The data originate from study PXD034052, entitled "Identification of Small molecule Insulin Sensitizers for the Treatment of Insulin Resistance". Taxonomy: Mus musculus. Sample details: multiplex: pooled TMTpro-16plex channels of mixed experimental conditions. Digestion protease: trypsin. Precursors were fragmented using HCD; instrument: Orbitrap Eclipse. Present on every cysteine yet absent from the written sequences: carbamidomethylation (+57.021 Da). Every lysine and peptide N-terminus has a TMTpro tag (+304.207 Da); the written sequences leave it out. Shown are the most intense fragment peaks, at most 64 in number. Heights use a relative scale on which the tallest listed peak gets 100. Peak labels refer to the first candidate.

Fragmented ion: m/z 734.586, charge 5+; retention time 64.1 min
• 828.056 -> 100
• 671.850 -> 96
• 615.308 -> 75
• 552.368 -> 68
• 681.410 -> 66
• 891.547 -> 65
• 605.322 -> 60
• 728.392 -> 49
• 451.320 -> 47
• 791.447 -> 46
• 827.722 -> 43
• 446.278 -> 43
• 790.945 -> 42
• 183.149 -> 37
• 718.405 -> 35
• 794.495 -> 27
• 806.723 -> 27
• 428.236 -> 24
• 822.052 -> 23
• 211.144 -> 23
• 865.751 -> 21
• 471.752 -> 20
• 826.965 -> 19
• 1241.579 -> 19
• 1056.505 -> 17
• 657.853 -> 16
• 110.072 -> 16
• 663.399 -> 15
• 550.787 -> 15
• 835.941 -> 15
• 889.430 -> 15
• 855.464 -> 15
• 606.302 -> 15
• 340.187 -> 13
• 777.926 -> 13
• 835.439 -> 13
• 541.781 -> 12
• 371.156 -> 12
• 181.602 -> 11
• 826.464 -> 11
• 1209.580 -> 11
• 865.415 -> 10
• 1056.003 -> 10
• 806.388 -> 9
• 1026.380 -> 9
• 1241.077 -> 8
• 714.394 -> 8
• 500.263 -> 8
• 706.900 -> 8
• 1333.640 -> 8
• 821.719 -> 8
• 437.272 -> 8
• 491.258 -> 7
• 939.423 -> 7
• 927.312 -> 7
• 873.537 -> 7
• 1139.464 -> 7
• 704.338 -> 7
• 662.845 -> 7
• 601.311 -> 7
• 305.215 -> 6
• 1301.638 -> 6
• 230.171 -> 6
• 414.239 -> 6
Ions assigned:
* 451.320 = y1 +K
* 552.368 = y2 +T
* 681.410 = y3 +E
* 794.495 = y4 +L
* 891.547 = y5 +P
* 446.278 = y5++
* 706.900 = y10++
* 790.945 = y12++ +PA
* 826.464 = y13++ +A
* 605.322 = b3 +NAD
* 718.405 = b4 +L
* 855.464 = b5 +H
* 428.236 = b5++
* 471.752 = b6++ +S
* 500.263 = b7++ +G
* 550.787 = b8++ +T
* 615.308 = b9++ +E
* 671.850 = b10++ +L
* 728.392 = b11++ +I
* 777.926 = b12++ +V
* 835.439 = b13++ +D
* 1241.077 = b21++
* 663.399 = y3-H2O
* 873.537 = y5-H2O
* 437.272 = y5-H2O++
* 491.258 = b7-H2O++
* 541.781 = b8-H2O++
* 606.302 = b9-H2O++
* 662.845 = b10-H2O++
* 183.149 = internal LP-CO
* 211.144 = internal LP
* 340.187 = internal PLE
* 110.072 = imm(H)
* 305.215 = tag ion
* 791.447 = y12++ iso1
* 826.965 = y13++ iso1
* 835.941 = b13++ iso1
* 1241.579 = b21++ iso1
Plausible peptides:
1. NADLHSGTELIVDNSM[+15.9949]APASDLALPLETK with a sodium ion in place of a proton (+21.982 Da) (unlocalised): high, 90%
Source protein: Microtubule-associated protein 4 (Map4, P27546)
Neutral mass: 3667.894 Da